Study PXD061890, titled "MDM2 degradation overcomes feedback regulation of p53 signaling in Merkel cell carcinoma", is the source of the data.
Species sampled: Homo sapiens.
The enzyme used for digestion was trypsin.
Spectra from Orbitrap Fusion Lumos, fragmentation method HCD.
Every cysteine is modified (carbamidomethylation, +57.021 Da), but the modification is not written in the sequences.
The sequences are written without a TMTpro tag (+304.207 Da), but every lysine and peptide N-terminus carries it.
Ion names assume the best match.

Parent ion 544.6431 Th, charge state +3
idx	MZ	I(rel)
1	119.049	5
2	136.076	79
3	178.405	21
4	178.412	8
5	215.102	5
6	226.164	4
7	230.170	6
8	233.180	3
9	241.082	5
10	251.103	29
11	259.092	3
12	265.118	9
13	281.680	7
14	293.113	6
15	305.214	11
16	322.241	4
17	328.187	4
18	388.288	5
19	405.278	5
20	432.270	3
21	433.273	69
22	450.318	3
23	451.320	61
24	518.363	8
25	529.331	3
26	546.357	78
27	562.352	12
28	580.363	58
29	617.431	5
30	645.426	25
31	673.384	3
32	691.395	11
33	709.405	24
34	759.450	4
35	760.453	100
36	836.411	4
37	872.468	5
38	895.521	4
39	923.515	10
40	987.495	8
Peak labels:
y1 +K	451.32
y1++	226.16
y2 +E	580.36
y3 +E	709.41
y4 +Y	872.47
y5 +D	987.50
b1 +Q	433.27
b2 +L	546.36
b3 +V	645.43
b4 +D	760.45
b5 +Y	923.52
y2-H2O	562.35
y2-H2O++	281.68
y3-H2O	691.40
b2-NH3	529.33
a1	405.28
a2	518.36
a3	617.43
a5	895.52
internal VD	215.10
internal EE-H2O	241.08
internal EE	259.09
internal YE-CO	265.12
internal YE	293.11
internal LVD	328.19
immonium Y	136.08
whole tag	305.21
Peptide candidates:
- QLVDYEEK (almost certain, 99%)
Modifications: only the fixed ones | Calculated monoisotopic mass: 1630.9063 Da | Error: +0.7 ppm